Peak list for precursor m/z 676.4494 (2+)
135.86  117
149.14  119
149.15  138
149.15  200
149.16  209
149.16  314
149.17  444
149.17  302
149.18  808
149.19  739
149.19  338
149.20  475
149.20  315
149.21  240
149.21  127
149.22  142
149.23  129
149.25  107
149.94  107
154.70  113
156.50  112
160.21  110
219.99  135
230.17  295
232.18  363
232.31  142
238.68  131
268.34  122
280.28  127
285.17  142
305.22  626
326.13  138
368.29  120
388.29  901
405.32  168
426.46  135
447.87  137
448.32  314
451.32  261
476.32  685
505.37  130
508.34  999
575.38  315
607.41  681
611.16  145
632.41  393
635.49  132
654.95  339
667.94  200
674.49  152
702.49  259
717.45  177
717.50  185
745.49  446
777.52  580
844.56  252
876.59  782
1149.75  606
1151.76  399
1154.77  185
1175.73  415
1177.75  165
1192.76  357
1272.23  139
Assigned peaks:
y(1) 451.32
y(2) 508.34
y(3) 607.41
b(3) 632.41
b(4) 745.49
b(5) 844.56
y(4)-H2O 702.49
a(4) 717.50
parent-NH3(2+) 667.94
whole tag 305.22
Assignment: QK[+304.2071]ALVGK[+304.2071]
Estimated confidence: high, 90%
Modified residues: a TMTpro tag on K2 and a TMTpro tag on K7; Calculated monoisotopic mass: 1350.8844 Da; Precursor mass error: -0.1 ppm; Share of listed intensity explained: 23%; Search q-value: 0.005; Observed mass: 1350.884 Da; Stretches of unproven order: Q1-A3

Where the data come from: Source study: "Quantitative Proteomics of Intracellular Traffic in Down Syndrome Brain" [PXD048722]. The biological source of the sample is Mus musculus. Experimental condition: strain: Ts65Dn x B6C3F1 offspring; material: cerebral cortex synaptic fraction; extract: Triton-insoluble synaptic fraction. For digestion, trypsin was used. Instrument for these spectra: Orbitrap Fusion.